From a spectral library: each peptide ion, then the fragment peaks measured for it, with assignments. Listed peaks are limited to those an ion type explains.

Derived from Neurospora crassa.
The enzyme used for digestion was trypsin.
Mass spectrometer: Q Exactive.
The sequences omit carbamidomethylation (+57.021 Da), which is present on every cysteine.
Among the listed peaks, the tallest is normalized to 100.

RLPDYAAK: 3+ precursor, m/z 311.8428
  (112.087, 12) [R-NH3 immonium]
  (129.103, 48) [y1-H2O+]
  (130.087, 29) [y1-NH3+]
  (136.076, 100) [Y immonium]
  (147.113, 25) [y1+]
  (175.119, 33) [b3-H2O++]
  (218.150, 14) [y2+]
  (242.198, 19) [a2+]
  (253.164, 3) [b2-NH3+]
  (270.192, 33) [b2+]
  (289.188, 11) [y3+]
  (350.217, 3) [b3-NH3+]
  (394.214, 3) [b7++]
  (482.273, 20) [b4+]
Reliability: near certain, 99%

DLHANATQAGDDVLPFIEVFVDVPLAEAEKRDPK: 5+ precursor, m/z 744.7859
  (101.072, 25) [Q immonium]
  (102.056, 13) [E immonium]
  (110.072, 16) [H immonium]
  (120.081, 87) [F immonium]
  (129.103, 23) [y1-H2O+]
  (147.113, 18) [y1+]
  (183.150, 14) [int. LP-CO]
  (197.128, 10) [int. VP]
  (201.124, 22) [a2+]
  (211.144, 12) [int. LP]
  (217.134, 41) [int. PF-CO]
  (219.150, 23) [int. VF-CO]
  (226.155, 15) [y2-H2O+]
  (229.119, 13) [b2+]
  (243.134, 12) [int. IE]
  (244.166, 100) [y2+]
  (245.129, 57) [int. PF]
  (247.145, 17) [int. VF]
  (288.083, 19) [int. GDD]
  (353.170, 23) [b7-H2O++]
  (358.214, 27) [int. LPF]
  (359.119, 17) [int. AGDD]
  (362.172, 34) [b7++]
  (366.179, 21) [b3+]
  (417.201, 17) [b8-H2O++]
  (437.214, 14) [b4+]
  (461.719, 10) [b9++]
  (487.257, 44) [int. PFIE]
  (551.258, 18) [b5+]
  (586.326, 15) [int. PFIEV]
  (605.259, 14) [b12++]
  (622.297, 30) [b6+]
  (627.350, 30) [y11++]
  (676.880, 19) [y12++]
  (705.329, 27) [b7-H2O+]
  (723.347, 14) [b7+]
  (734.397, 20) [y13++]
  (783.928, 20) [y14++]
  (857.461, 27) [y15++]
  (906.995, 12) [y16++]
  (922.431, 10) [b9+]
  (972.519, 17) [y8+]
  (1043.560, 11) [y9+]
  (1150.126, 11) [y20++]
  (1209.519, 15) [b12+]
  (1253.690, 43) [y11+]
Reliability: near certain, 99%

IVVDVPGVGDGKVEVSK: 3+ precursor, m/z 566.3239
  (129.103, 63) [y1-H2O+]
  (130.087, 18) [y1-NH3+]
  (147.113, 52) [y1+]
  (185.165, 100) [a2+]
  (213.160, 35) [b2+]
  (234.145, 16) [y2+]
  (254.150, 35) [int. VPG]
  (314.171, 18) [int. VVD]
  (462.252, 8) [y4+]
  (577.311, 8) [y12-H2O++]
  (586.322, 55) [y12++]
  (746.442, 15) [y7+]
  (918.492, 27) [y9+]
  (1074.574, 16) [y11+]
  (1171.625, 14) [y12+]
Reliability: near certain, 99%

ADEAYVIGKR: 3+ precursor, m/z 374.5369
  (102.056, 24) [E immonium]
  (112.087, 9) [R-NH3 immonium]
  (136.076, 72) [Y immonium]
  (158.092, 16) [y1-NH3+]
  (159.077, 23) [a2+]
  (175.119, 100) [y1+]
  (187.072, 9) [b2+]
  (316.113, 15) [b3+]
  (360.236, 27) [y3+]
  (473.319, 50) [y4+]
  (572.388, 38) [y5+]
  (735.449, 24) [y6+]
  (806.484, 13) [y7+]
Reliability: near certain, 99%